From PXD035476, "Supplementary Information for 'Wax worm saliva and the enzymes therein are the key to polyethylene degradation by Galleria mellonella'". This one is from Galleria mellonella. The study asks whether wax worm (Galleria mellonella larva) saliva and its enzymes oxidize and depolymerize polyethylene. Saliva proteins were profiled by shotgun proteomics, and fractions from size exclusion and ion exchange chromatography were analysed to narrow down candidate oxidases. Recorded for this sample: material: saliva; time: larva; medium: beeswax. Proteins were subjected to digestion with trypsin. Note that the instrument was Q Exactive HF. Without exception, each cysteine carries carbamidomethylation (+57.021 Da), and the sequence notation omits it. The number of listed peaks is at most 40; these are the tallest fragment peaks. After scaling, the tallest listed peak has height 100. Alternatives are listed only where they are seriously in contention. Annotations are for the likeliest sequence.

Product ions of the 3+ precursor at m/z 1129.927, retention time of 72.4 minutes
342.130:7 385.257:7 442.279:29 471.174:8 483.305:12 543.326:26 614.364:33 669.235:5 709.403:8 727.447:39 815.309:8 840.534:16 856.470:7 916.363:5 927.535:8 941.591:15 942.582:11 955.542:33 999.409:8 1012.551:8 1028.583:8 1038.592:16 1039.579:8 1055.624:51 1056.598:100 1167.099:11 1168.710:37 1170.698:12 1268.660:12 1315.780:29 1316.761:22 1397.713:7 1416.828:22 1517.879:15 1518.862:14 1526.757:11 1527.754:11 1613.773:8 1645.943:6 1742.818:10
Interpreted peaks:
385.257	y3
442.279	y4
543.326	y5
614.364	y6
727.447	y7
840.534	y8
1055.624	y10
1168.710	y11
1315.780	y12
1416.828	y13
1517.879	y14
1645.943	y15
483.305	b4
709.403	b6
856.470	b7
955.542	b8
1056.598	b9
1268.660	b11
1397.713	b12
1526.757	b13
1742.818	b15
342.130	int PN[Deamidated]E
471.174	int PN[Deamidated]EE
1527.754	b13 isotope
Best hit: NVIRPEFVTPN[Deamidated]EESEQTTFINTILATGPIR
How sure: very strong
Modified residues: deamidation on N11
Explained intensity: 76%
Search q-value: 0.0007
Protein: Endoribonuclease CG2145-like (LOC113518102, A0A6J1WSG1)
Protein positions: 152-181
Protein's organism: Galleria mellonella
Observed mass: 3386.759 Da
Residues whose order the peaks leave open: N1-R4, P5-E6, P10-N11, S14-E15, N21-T22, P28-R30